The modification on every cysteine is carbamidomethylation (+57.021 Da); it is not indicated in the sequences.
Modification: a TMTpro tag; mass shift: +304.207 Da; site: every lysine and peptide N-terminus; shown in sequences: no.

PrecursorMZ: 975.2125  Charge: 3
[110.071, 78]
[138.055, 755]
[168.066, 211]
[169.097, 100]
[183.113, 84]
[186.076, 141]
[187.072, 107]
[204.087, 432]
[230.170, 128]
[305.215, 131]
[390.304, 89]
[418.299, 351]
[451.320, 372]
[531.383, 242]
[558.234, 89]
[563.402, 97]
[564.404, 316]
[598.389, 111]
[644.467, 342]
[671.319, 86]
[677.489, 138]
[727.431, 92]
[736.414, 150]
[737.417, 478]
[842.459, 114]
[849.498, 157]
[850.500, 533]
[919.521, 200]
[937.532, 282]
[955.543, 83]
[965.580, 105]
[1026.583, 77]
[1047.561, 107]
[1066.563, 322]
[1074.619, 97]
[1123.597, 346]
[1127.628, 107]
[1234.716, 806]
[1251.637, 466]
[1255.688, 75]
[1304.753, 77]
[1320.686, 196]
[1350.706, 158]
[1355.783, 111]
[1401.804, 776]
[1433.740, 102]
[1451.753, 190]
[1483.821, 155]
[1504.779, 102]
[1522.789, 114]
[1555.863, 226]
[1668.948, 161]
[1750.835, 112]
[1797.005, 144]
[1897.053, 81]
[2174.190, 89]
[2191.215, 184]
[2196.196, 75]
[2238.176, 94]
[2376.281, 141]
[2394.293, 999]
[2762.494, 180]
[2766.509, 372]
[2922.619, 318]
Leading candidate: LNFEKDEAIQTALDEFK, high, 99%
PTMs: only the fixed ones; Monoisotopic mass: 2922.6160 Da; Share of listed intensity explained: 18%; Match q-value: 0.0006; Organism: Rattus norvegicus; Observed mass: 2922.616 Da; Order taken from the database: N2-D6, E7-A8
Peak identities: 451.32 (y1), 598.39 (y2), 727.43 (y3), 842.46 (y4), 955.54 (y5), 1026.58 (y6), 1127.63 (y7), 1255.69 (y8), 418.30 (b1), 1355.78 (b6), 1555.86 (b8), 1668.95 (b9), 1797.01 (b10), 937.53 (y5-H2O), 390.30 (a1), 305.22 (intact tag)

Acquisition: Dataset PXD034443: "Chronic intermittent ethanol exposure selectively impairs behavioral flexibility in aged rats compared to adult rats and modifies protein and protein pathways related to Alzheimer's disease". Sample from Rattus norvegicus. Sample details: material: hippocampus; time: young adult (8 weeks old at start); tmt mix: ethanol gavage and water gavage rats; fraction: 4. The proteins were cleaved with trypsin. The peptides were measured on Q Exactive HF.